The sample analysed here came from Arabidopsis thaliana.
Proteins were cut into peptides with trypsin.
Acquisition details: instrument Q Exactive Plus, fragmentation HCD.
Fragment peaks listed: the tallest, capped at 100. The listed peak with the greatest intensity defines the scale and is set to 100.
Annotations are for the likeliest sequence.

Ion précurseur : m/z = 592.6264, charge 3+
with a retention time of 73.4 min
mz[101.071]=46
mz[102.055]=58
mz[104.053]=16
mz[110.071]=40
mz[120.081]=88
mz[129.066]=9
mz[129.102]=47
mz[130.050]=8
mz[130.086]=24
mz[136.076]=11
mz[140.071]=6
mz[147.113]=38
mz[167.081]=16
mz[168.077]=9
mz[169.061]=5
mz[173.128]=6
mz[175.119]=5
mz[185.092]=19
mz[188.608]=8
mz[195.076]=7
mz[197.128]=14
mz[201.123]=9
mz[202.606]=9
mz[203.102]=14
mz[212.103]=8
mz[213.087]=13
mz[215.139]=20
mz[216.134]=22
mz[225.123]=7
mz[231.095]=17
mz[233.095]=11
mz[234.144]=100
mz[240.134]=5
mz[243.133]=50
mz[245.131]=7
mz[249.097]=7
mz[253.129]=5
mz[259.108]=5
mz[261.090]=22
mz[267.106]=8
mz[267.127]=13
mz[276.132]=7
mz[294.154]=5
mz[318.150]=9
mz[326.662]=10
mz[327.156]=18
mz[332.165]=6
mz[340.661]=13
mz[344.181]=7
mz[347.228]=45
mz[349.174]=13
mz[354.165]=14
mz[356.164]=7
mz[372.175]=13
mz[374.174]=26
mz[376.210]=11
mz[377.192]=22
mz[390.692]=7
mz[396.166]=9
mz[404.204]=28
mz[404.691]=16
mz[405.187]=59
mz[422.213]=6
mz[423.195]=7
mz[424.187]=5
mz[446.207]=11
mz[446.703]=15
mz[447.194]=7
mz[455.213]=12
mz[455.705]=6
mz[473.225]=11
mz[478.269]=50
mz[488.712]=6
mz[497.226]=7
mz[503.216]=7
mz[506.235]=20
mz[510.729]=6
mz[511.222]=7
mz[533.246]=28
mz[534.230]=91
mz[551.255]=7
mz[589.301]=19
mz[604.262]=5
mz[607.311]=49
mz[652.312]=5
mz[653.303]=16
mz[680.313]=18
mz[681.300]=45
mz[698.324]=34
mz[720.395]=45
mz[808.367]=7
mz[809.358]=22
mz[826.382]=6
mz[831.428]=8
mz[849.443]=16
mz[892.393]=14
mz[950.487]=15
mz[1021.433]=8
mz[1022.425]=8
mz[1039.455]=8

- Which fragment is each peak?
  147.113 (y1 +K), 234.144 (y2 +S), 347.228 (y3 +L), 478.269 (y4 +M), 607.311 (y5 +E), 720.395 (y6 +I), 849.443 (y7 +E), 950.487 (y8 +T), 422.213 (b4), 551.255 (b5 +E), 276.132 (b5 2+), 698.324 (b6 +F), 826.382 (b7 +Q), 129.102 (y1-H2O), 130.086 (y1-NH3), 216.134 (y2-H2O), 589.301 (y5-H2O), 831.428 (y7-H2O), 168.077 (b2-H2O), 169.061 (b2-NH3), 404.204 (b4-H2O), 405.187 (b4-NH3), 202.606 (b4-H2O 2+), 533.246 (b5-H2O), 534.230 (b5-NH3), 267.127 (b5-H2O 2+), 680.313 (b6-H2O), 681.300 (b6-NH3), 340.661 (b6-H2O 2+), 808.367 (b7-H2O), 809.358 (b7-NH3), 404.691 (b7-H2O 2+), 455.213 (b8-H2O 2+), 455.705 (b8-NH3 2+), 1039.455 (b9-NH3), 101.071 (a1), 173.128 (int. LS-CO), 201.123 (int. LS), 203.102 (int. TE-CO), 213.087 (int. TE-H2O), 215.139 (int. EI-CO), 225.123 (int. EI-H2O), 231.095 (int. TE), 233.095 (int. EM-CO), 243.133 (int. EI), 245.131 (int. ML), 249.097 (int. HE-H2O), 261.090 (int. EM), 267.106 (int. HE), 294.154 (int. GVH), 332.165 (int. MLS), 344.181 (int. TEI), 354.165 (int. EIE-H2O), 356.164 (int. IEM-H2O), 372.175 (int. EIE), 374.174 (int. IEM), 423.195 (int. GVHE), 473.225 (int. TEIE), 503.216 (int. EIEM), 102.055 (imm(E)), 104.053 (imm(M)), 110.071 (imm(H)), 120.081 (imm(F))

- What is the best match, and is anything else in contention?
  {"QGVHEFQTEIEMLSK": "99%"}

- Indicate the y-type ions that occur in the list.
  y1, y2, y3, y4, y5, y6, y7 and y8.

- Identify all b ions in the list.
  b4, b5, b6 and b7.

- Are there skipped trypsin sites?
  Missed cleavages: none.

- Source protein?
  Receptor-like protein kinase FERONIA (FER, Q9SCZ4), residues 573 to 587 (shared; other genes: 4).